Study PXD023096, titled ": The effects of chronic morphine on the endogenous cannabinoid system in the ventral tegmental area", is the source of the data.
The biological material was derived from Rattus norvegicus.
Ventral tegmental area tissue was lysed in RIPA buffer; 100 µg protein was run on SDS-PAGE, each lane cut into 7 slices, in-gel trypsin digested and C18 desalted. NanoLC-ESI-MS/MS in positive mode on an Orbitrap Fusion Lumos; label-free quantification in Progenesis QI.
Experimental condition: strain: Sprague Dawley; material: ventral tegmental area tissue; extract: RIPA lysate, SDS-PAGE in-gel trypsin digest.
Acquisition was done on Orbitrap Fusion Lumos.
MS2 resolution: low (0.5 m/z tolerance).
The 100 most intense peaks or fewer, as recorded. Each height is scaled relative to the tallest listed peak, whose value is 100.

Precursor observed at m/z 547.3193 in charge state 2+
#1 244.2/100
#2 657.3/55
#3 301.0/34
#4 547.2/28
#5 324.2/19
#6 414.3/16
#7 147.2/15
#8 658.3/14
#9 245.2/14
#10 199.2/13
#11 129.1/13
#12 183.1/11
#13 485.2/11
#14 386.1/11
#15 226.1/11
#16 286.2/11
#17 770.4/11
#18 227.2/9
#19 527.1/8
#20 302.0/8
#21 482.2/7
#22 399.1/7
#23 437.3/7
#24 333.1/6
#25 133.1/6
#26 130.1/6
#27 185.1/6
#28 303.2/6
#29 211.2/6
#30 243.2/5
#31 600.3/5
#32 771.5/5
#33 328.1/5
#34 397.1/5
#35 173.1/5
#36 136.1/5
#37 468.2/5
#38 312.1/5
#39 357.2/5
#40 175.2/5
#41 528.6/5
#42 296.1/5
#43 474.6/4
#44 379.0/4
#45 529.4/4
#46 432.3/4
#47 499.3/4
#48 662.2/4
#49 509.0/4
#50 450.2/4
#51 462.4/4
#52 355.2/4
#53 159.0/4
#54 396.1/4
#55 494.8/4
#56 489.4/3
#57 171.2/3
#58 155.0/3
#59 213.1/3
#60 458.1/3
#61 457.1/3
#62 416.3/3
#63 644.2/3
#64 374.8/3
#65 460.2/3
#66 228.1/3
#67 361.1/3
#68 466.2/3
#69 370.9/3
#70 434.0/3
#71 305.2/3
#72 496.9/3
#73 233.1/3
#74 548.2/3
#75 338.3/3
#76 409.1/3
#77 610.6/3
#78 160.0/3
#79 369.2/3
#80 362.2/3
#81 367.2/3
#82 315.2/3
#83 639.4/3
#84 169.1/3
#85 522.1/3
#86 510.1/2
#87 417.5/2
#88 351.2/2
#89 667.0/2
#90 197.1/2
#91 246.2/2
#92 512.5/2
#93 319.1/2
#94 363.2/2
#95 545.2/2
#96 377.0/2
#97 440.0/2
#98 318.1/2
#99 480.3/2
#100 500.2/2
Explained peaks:
147.2  y1
244.2  y2
357.2  y3
485.2  y4
600.3  y5
301.0  y5++
657.3  y6
770.4  y7
386.1  y7++
211.2  b2
324.2  b3
437.3  b4
129.1  y1-H2O
226.1  y2-H2O
183.1  a2
658.3  y6 isotope
771.5  y7 isotope
Possible identities: {"(-17.03)-QVLLGDQIPK": 0.99}
Calculated mass: 1092.6179 Da
Mass error: +5.6 ppm
Protein match: Proteasome subunit beta type-6 (Psmb6, P28073)
Position in protein: 220-229
Taxon: Rattus norvegicus
Precursor neutral mass: 1092.624 Da
Residues the ladder does not order: Q1-V2